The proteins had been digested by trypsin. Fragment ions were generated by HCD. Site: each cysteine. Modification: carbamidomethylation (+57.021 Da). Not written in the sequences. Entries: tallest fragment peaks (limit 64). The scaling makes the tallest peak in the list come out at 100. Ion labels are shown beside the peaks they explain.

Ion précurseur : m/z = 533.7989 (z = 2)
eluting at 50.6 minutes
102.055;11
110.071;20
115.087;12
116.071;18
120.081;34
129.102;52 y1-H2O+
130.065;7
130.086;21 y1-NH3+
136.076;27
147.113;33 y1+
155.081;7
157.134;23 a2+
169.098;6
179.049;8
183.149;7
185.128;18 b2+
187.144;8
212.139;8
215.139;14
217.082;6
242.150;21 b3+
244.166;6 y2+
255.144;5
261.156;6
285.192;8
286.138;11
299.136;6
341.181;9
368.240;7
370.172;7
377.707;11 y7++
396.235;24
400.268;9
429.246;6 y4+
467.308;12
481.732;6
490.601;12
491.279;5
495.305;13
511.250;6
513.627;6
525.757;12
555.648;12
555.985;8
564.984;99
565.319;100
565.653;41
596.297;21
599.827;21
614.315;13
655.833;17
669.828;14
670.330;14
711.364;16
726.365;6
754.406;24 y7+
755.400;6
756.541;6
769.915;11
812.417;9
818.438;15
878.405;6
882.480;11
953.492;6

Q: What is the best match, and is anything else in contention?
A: LAGAPLDNAPK (near certain)

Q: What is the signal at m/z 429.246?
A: Assignment for m/z 429.246: y4+, i.e. the last 4 residues (NAPK), charge 1+.

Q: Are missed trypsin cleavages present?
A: Missed cleavages: none.

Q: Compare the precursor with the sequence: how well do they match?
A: Calculated m/z: 533.7982; error: +1.3 ppm.